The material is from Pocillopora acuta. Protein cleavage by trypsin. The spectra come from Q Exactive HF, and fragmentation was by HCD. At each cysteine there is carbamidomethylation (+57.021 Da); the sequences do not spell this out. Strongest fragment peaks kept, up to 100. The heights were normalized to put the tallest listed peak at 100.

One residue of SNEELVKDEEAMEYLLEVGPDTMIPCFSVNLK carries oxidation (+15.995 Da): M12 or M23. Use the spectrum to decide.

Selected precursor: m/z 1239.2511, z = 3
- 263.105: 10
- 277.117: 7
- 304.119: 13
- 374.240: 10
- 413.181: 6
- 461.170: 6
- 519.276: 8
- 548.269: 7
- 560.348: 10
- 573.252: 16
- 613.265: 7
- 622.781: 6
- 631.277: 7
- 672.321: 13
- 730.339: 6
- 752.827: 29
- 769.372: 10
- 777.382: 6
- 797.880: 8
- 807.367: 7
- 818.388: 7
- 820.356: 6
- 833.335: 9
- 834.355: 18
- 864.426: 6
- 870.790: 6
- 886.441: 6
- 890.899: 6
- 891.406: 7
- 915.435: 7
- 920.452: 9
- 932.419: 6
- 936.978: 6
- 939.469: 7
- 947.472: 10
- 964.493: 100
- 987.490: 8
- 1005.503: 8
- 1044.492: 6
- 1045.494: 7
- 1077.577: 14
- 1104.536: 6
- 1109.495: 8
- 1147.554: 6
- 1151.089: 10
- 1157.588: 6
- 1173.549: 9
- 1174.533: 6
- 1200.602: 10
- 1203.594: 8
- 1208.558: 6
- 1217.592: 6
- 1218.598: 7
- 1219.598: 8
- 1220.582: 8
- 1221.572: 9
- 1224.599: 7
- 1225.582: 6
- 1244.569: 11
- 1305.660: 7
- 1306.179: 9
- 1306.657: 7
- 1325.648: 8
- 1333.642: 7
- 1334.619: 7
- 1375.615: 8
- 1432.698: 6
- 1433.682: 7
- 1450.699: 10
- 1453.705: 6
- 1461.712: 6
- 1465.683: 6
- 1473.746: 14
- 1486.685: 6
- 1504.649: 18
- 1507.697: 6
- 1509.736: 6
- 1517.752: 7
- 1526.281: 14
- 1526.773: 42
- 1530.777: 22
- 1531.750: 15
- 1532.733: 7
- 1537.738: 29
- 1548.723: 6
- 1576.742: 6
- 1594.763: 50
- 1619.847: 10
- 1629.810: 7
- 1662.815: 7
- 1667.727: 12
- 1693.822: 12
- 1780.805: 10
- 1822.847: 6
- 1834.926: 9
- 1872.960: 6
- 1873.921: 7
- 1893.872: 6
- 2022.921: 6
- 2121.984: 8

b13++ at 752.827, y13 at 1537.738 and y14 at 1594.763 will fit M23 but will not fit M12. So it is M23: SNEELVKDEEAMEYLLEVGPDTM(ox)IPCFSVNLK.

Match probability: 0.99
Assigned peaks:
374.24: y3
560.35: y5
964.49: y8
1077.58: y9
1224.60: y10
1325.65: y11
1537.74: y13
769.37: y13++
1594.76: y14
797.88: y14++
1693.82: y15
1822.85: y16
573.25: b5
672.32: b6
915.44: b8
1044.49: b9
1173.55: b10
1244.57: b11
622.78: b11++
1375.62: b12
1504.65: b13
752.83: b13++
1667.73: b14
834.36: b14++
1780.81: b15
890.90: b15++
1893.87: b16
2022.92: b17
2121.98: b18
947.47: y8-NH3
1473.75: y13-CH4SO
1576.74: y14-H2O
461.17: EEAM internal
891.41: b15++ iso1
1045.49: b9 iso1